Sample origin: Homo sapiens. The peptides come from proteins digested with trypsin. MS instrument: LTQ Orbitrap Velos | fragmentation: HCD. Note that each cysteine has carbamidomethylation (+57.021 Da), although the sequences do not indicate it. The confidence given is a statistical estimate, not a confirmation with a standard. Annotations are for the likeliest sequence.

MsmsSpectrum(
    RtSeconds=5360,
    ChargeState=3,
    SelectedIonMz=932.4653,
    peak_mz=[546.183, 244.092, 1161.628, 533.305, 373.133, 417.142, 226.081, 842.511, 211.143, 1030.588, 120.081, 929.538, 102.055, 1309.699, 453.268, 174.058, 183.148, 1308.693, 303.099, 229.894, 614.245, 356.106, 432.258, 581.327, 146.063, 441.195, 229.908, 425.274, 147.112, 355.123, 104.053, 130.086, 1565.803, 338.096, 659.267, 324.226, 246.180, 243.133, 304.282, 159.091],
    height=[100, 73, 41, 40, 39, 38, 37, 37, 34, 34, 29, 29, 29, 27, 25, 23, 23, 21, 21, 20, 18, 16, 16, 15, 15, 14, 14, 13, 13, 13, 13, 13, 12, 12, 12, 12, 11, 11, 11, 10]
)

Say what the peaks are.
- 102.055: imm(E)
- 104.053: imm(M)
- 120.081: imm(F)
- 130.086: y1-NH3
- 146.063: a1
- 147.112: y1
- 159.091: imm(W)
- 174.058: b1
- 183.148: internal PL-CO
- 211.143: internal PL
- 226.081: internal EN-H2O
- 243.133: internal EI
- 244.092: internal EN
- 246.180: y2
- 303.099: b2
- 324.226: internal PLL
- 355.123: internal ENE-H2O
- 373.133: internal ENE
- 417.142: b3
- 425.274: internal TPLL
- 432.258: y3
- 453.268: internal PLLE
- 533.305: y4
- 546.183: b4
- 581.327: internal PLLEQ
- 659.267: b5
- 842.511: y7
- 929.538: y8
- 1030.588: y9
- 1161.628: y10
- 1308.693: y11
- 1309.699: y11+i
- 1565.803: y13

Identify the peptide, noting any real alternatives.
[Acetyl]-MENEIFTPLLEQFMTSPLVTWVK (probable, 90%)

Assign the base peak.
Ion b4 is the peak at m/z 546.183: the first 4 residues (MENE), charge 1+.